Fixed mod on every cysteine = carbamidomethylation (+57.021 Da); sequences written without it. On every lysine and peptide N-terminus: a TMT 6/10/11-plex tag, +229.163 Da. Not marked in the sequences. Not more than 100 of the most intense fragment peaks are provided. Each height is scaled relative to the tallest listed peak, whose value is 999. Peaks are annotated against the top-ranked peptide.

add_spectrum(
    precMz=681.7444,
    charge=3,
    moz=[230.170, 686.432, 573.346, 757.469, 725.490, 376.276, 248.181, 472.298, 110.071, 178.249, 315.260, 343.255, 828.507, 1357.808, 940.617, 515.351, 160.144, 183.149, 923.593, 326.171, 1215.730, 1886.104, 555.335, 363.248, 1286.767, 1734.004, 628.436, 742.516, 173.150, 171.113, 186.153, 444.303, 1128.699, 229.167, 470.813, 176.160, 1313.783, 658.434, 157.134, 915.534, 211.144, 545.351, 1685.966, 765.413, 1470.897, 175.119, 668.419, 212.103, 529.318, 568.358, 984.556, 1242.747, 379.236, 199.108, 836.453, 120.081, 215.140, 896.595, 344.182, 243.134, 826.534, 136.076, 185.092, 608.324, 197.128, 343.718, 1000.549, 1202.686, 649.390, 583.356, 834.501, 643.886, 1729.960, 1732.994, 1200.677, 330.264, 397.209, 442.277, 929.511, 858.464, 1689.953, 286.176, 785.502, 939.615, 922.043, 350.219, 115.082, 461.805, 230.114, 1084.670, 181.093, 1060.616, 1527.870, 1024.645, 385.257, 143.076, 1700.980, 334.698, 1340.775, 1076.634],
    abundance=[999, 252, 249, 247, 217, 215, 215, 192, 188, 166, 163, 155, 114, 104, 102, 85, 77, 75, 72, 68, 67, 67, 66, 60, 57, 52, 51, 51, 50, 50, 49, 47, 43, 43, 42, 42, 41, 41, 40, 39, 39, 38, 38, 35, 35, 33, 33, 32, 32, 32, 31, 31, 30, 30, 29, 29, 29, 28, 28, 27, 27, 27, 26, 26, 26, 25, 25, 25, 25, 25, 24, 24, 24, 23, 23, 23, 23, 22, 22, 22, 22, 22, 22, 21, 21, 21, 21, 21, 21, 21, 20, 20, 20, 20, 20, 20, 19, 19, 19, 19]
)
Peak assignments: 376.276 = y1; 742.516 = y4; 940.617 = y6; 470.813 = y6(2+); 1128.699 = y8; 1215.730 = y9; 1286.767 = y10; 643.886 = y10(2+); 1357.808 = y11; 1470.897 = y12; 1700.980 = y14; 343.255 = b1; 472.298 = b2; 573.346 = b3; 686.432 = b4; 757.469 = b5; 828.507 = b6; 915.534 = b7; 1200.677 = b10; 515.351 = y2-NH3; 628.436 = y3-NH3; 725.490 = y4-NH3; 363.248 = y4-NH3(2+); 826.534 = y5-NH3; 923.593 = y6-NH3; 461.805 = y6-H2O(2+); 1024.645 = y7-NH3; 1340.775 = y11-NH3; 555.335 = b3-H2O; 668.419 = b4-H2O; 984.556 = b8-H2O; 315.260 = a1; 444.303 = a2; 545.351 = a3; 658.434 = a4; 171.113 = TP-CO internal; 183.149 = PI-CO internal; 197.128 = TI-H2O internal; 199.108 = TP internal; 211.144 = PI internal; 212.103 = AAS-H2O internal; 215.140 = TI internal; 230.114 = AAS internal; 286.176 = TIA internal; 326.171 = ETI-H2O internal; 344.182 = ETI internal; 397.209 = TPTP internal; 230.170 = tag ion
Candidate peptides:
1. IETIAASSTPTPIRK	very strong
Mods: only the fixed ones
Molecular formula: C85[13C]8H161N21[15N]2O27
Error: -1.4 ppm
Backbone bonds with an ion: 11 of 14
Source protein: Arf-GAP with GTPase, ANK repeat and PH domain-containing protein 3 (AGAP3, Q96P47)
Protein positions: 316-330
Protein's organism: Homo sapiens

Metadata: organism=Homo sapiens. The proteins had been digested by trypsin. Instrument for these spectra: Q Exactive.